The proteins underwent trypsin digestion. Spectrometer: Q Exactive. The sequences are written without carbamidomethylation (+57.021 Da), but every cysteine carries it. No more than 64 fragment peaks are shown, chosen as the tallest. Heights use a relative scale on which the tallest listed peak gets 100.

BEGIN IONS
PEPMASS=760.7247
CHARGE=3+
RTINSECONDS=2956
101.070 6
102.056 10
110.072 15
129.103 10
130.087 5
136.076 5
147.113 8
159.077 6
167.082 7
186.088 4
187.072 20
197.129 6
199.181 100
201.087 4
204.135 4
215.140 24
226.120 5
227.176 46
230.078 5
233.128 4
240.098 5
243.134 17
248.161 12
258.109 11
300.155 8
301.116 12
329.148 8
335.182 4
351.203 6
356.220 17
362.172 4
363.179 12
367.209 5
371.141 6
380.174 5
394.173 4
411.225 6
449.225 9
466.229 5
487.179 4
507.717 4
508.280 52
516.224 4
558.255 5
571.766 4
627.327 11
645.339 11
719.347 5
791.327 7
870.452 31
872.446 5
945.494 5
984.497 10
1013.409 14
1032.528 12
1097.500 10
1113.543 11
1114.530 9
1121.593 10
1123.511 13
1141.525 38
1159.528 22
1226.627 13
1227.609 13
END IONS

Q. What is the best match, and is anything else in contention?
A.
1) IIELGEANDVIENPQHPYTK (prob. 0.99)

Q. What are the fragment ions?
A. 199.18 (a(2)); 508.28 (y(4)); 227.18 (b(2)); 870.45 (y(7)); 215.14 (internal-IE-CO); 187.07 (internal-GE); 243.13 (internal-IE); 356.22 (b(3)); 110.07 (H immonium); 1226.63 (y(10)); 248.16 (y(2)); 301.12 (internal-AND); 363.18 (internal-PQH); 1113.54 (y(9)); 258.11 (internal-GEA); 645.34 (y(5)); 627.33 (y(5)-H2O); 102.06 (E immonium); 984.50 (y(8)); 129.10 (y(1)-H2O); 329.15 (internal-NDV); 147.11 (y(1)); 300.16 (internal-ELG); 159.08 (internal-GE-CO); 101.07 (Q immonium); 411.23 (y(3)); 136.08 (Y immonium); 226.12 (internal-PQ); 230.08 (internal-ND); 130.09 (y(1)-NH3); 240.10 (internal-GEA-H2O); 186.09 (internal-AN); 362.17 (internal-PYT); 201.09 (internal-EA)

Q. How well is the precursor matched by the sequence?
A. Theoretical m/z = 760.7217, thus error = +3.9 ppm.

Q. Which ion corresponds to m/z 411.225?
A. What appears at m/z 411.225 is y(3), namely the last 3 residues (YTK), charge 1+.